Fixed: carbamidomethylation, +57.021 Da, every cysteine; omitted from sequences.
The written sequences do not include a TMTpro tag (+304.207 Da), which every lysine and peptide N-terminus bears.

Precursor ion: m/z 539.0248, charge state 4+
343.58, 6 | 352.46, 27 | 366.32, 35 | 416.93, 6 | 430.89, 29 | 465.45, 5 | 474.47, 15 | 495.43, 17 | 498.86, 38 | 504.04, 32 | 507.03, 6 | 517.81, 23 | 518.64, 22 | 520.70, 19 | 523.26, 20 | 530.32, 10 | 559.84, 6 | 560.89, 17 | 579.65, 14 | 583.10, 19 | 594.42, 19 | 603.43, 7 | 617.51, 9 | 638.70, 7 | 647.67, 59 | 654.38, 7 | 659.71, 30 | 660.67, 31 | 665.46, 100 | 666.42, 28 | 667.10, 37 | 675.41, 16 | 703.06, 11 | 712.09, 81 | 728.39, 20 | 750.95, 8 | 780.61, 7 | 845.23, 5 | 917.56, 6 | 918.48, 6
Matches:
1. CEHEEEKEGLER (prob. 99%)
PTMs: only the fixed ones
Formula: C77[13C]14H147N21[15N]4O32S
Theoretical neutral mass: 2152.0716 Da
Intensity explained: 47%
Backbone bonds with an ion: 10 of 11
Organism: Mus musculus
Measured neutral mass: 2152.070 Da
Residues the ladder does not order: G9-L10
Fragment annotation:
366.32: b3(2+)
430.89: b4(2+)
465.45: b1
474.47: y4
495.43: b5(2+)
517.81: b7(3+)
520.70: y10(3+)
559.84: b6(2+)
560.89: b8(3+)
583.10: y7(2+)
594.42: b2
603.43: y5
617.51: b10(3+)
647.67: y8(2+)
660.67: b11(3+)
712.09: y9(2+)
780.61: y10(2+)
845.23: y11(2+)

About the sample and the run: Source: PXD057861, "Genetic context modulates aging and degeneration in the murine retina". The specimen is from Mus musculus. Sample conditions: material: retina; mixed conditions: nine mouse strains at 4, 12 and 18 months, both sexes, plus pooled carrier channel. Proteolytic enzyme: trypsin. The instrument in this experiment was Orbitrap Eclipse; ions were fragmented by CID. Fragments were measured at unit resolution, so match them within 0.5 m/z.